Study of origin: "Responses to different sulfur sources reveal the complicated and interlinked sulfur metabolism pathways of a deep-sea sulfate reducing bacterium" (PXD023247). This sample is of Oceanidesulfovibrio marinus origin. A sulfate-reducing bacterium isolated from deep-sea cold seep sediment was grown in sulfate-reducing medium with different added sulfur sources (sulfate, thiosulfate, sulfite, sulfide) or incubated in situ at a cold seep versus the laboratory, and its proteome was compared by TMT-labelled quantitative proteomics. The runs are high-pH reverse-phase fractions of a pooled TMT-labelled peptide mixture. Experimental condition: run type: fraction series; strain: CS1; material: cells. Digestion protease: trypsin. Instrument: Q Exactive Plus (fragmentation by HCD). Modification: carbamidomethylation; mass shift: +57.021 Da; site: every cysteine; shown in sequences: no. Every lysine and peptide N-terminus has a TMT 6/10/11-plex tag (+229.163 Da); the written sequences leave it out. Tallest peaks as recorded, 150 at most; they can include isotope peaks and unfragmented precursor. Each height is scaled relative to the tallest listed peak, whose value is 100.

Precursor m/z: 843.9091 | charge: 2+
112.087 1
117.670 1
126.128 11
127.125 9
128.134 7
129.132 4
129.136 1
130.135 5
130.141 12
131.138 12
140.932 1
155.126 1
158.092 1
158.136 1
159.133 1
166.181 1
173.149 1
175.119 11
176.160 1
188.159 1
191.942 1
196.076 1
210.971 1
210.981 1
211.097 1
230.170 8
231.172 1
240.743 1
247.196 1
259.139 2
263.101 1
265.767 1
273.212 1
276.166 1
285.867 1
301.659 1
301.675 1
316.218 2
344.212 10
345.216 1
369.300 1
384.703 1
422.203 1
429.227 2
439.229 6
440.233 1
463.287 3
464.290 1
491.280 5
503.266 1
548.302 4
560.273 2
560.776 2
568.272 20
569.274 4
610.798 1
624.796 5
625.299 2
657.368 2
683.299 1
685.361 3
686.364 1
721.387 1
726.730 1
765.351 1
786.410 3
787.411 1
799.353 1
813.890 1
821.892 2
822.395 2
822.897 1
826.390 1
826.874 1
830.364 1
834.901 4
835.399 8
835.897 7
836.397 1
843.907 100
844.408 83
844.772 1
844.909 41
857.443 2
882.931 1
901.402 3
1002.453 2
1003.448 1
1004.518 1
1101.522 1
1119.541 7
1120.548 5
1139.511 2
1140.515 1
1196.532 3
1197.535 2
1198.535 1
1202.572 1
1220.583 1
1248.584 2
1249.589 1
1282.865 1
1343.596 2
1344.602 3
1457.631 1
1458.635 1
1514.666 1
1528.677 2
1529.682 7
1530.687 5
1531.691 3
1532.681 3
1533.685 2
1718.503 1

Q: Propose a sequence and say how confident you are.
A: NFGHTAFDEYTR
Est. probability: 99%
Other contenders: -

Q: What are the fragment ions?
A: 843.907 is precursor^2, 844.408 is precursor^2 iso1, 844.909 is precursor^2 iso2, 568.272 is y4, 130.141 is reporter ion, 131.138 is reporter ion, 126.128 is reporter ion, 175.119 is y1, 344.212 is b1, 127.125 is reporter ion, 230.170 is whole tag, 835.399 is precursor-NH3^2, 835.897 is precursor-NH3^2 iso1, 1119.541 is b8, 128.134 is reporter ion, 439.229 is y3, 491.280 is b2, 130.135 is reporter ion, 1120.548 is b8 iso1, 624.796 is b9^2, 129.132 is reporter ion, 548.302 is b3, 569.274 is y4 iso1, 834.901 is precursor-H2O^2, 685.361 is b4, 1196.532 is y10, 786.410 is b5, 901.402 is y7, 1344.602 is y11 iso1, 463.287 is a2, 1248.584 is b9, 625.299 is b9^2 iso1, 1197.535 is y10 iso1, 1002.453 is y8, 1139.511 is y9, 429.227 is b6^2, 316.218 is a1, 1343.596 is y11, 259.139 is y2-NH3, 657.368 is a4, 560.776 is b8^2 iso1, 560.273 is b8^2, 857.443 is b6, 422.203 is y3-NH3, 1249.589 is b9 iso1, 276.166 is y2, 836.397 is precursor-NH3^2 iso2, 345.216 is b1 iso1, 464.290 is a2 iso1, 440.233 is y3 iso1, 1003.448 is y8 iso1, 830.364 is y6, 787.411 is b5 iso1, 158.092 is y1-NH3, 686.364 is b4 iso1, 1198.535 is y10 iso2, 112.087 is imm. R-NH3, 1004.518 is b7, 683.299 is y5, 1140.515 is y9 iso1, 129.136 is reporter ion, 1220.583 is a9, 1101.522 is b8-H2O, 231.172 is whole tag iso1, 263.101 is FD internal

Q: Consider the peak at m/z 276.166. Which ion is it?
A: m/z 276.166: y2, the last 2 residues (TR), charge 1+.

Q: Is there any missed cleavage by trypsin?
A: No missed sites.